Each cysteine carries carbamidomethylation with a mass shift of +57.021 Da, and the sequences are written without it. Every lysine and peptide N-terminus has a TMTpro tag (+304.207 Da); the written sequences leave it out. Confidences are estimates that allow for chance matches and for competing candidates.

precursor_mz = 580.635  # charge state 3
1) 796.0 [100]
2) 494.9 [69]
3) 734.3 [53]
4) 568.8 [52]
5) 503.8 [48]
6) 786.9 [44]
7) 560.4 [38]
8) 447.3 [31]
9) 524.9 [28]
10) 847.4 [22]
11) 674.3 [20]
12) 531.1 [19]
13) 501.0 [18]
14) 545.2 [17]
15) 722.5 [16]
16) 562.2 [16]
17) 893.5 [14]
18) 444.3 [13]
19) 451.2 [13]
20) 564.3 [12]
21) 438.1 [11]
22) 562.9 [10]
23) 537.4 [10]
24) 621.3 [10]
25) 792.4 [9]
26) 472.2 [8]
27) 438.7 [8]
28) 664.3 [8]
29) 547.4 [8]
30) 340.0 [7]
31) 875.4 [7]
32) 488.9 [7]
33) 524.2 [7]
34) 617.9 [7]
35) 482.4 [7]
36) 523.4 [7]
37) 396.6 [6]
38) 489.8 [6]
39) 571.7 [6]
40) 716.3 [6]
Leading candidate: MLDQTLLDLNEM
Confidence in the match: 90%
Close rivals: n/a
Share of listed intensity explained: 63%
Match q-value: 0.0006
Peak identities:
1) 796.0 [100] (b11(2+))
2) 494.9 [69] (b6-H2O(2+))
3) 734.3 [53] (y6)
4) 568.8 [52] (?)
5) 503.8 [48] (b6(2+))
6) 786.9 [44] (b11-H2O(2+))
7) 560.4 [38] (b7(2+))
8) 447.3 [31] (b5(2+))
9) 524.9 [28] (?)
10) 847.4 [22] (y7)
11) 674.3 [20] (b9(2+))
12) 531.1 [19] (?)
13) 501.0 [18] (?)
14) 545.2 [17] (?)
15) 722.5 [16] (b10-H2O(2+))
16) 562.2 [16] (?)
17) 893.5 [14] (b5)
18) 444.3 [13] (?)
19) 451.2 [13] (?)
20) 564.3 [12] (?)
21) 438.1 [11] (?)
22) 562.9 [10] (?)
23) 537.4 [10] (?)
24) 621.3 [10] (y5)
25) 792.4 [9] (b4)
26) 472.2 [8] (?)
27) 438.7 [8] (?)
28) 664.3 [8] (b3)
29) 547.4 [8] (?)
30) 340.0 [7] (?)
31) 875.4 [7] (b5-H2O)
32) 488.9 [7] (?)
33) 524.2 [7] (?)
34) 617.9 [7] (b8(2+))
35) 482.4 [7] (?)
36) 523.4 [7] (?)
37) 396.6 [6] (?)
38) 489.8 [6] (?)
39) 571.7 [6] (?)
40) 716.3 [6] (y6-H2O)

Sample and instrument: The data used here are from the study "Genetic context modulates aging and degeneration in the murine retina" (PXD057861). The origin of the sample is Mus musculus. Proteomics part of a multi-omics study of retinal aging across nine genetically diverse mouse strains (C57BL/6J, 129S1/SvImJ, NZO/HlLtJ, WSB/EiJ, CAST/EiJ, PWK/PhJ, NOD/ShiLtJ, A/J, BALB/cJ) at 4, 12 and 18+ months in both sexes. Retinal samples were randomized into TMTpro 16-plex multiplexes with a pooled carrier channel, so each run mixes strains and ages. Recorded for this sample: material: retina; mixed conditions: nine mouse strains at 4, 12 and 18 months, both sexes, plus pooled carrier channel. Proteolysis was carried out with trypsin. Data were collected with CID fragmentation on Orbitrap Eclipse. Low-resolution MS/MS; allow 0.5 m/z on fragment masses.